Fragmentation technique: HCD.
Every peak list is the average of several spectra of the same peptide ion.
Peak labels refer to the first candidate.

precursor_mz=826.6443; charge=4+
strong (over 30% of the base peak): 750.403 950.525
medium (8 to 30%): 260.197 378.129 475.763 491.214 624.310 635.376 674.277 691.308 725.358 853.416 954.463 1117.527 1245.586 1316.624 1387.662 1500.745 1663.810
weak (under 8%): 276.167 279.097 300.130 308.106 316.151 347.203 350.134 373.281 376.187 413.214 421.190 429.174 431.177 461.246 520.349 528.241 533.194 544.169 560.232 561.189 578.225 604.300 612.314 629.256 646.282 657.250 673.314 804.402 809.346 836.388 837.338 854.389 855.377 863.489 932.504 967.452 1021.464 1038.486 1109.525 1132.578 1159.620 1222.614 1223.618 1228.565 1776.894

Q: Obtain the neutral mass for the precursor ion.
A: That works out to 3302.548 Da: (m/z − 1.00728) × 4.

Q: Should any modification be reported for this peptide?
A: Yes. Modification list: nitrosylation on Y10.

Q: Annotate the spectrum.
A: y2 +TR = 276.167; y3 +A = 347.203; y4 +N = 461.246; y5 +Y = 624.310; y6 +T = 725.358; y7 +Q = 853.416; y8 +T = 954.463; y9 +Y = 1117.527; y10 +Q = 1245.586; y11 +A = 1316.624; y12 +A = 1387.662; y13 +L = 1500.745; y14 +Y = 1663.810; y15 +I = 1776.894; y7-NH3 = 836.388; int. ANN = 300.130; int. ANNI = 413.214

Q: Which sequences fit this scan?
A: {"AETYTGGLKY[Nitrosyl]DANNIYLAAQYTQTYNATR": "99%"}

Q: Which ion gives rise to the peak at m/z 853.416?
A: m/z 853.416 is y7: the last 7 residues (QTYNATR), charge 1+.

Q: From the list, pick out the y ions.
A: y2, y3, y4, y5, y6, y7, y8, y9, y10, y11, y12, y13, y14 and y15.